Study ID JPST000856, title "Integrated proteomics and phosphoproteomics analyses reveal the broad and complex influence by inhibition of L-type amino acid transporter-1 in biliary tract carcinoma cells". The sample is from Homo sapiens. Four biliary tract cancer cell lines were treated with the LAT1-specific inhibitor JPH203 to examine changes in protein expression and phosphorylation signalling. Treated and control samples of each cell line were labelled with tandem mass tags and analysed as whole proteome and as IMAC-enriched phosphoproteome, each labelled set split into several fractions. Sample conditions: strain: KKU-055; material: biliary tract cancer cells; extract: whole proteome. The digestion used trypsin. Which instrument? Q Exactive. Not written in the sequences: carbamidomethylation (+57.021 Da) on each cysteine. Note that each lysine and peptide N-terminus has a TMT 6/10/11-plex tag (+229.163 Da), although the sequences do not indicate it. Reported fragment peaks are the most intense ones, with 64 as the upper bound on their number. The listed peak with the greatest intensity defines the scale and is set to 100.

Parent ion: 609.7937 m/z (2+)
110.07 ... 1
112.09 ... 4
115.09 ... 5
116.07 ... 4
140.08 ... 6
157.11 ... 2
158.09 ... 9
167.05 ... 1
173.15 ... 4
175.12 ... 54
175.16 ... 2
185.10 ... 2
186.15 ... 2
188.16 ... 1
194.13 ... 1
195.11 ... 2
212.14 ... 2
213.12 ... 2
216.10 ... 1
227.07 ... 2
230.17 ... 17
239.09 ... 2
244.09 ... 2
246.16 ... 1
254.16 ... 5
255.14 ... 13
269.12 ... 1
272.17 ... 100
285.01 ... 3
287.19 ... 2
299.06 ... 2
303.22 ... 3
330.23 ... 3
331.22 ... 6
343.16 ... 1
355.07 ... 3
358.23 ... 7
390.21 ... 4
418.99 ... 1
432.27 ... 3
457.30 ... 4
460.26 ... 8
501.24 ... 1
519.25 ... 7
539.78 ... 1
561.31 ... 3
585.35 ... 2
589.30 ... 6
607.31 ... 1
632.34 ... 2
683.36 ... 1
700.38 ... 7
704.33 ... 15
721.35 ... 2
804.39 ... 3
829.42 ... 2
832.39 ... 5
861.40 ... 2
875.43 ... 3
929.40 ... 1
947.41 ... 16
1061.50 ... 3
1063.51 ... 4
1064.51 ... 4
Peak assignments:
ion	m/z
y(2)	272.17
y(1)	175.12
whole tag	230.17
b(6)	947.41
b(4)	704.33
y(2)-NH3	255.14
y(1)-NH3	158.09
b(2)	460.26
b(3)	589.30
b(1)	331.22
y(2)-H2O	254.16
b(5)	832.39
imm. R-NH3	112.09
a(1)	303.22
a(2)	432.27
a(3)	561.31
a(5)	804.39
y(1)-H2O	157.11
internal DQ	244.09
internal DQ-CO	216.10
b(6)-H2O	929.40
Call: TEEDQDPR
How sure: 0.99
Mods: only the fixed ones
Theoretical neutral mass: 1217.5727 Da
Mass error: +0.1 ppm
Matched intensity: 71%
Bond coverage: 7 of 7
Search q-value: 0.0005
Neutral mass: 1217.573 Da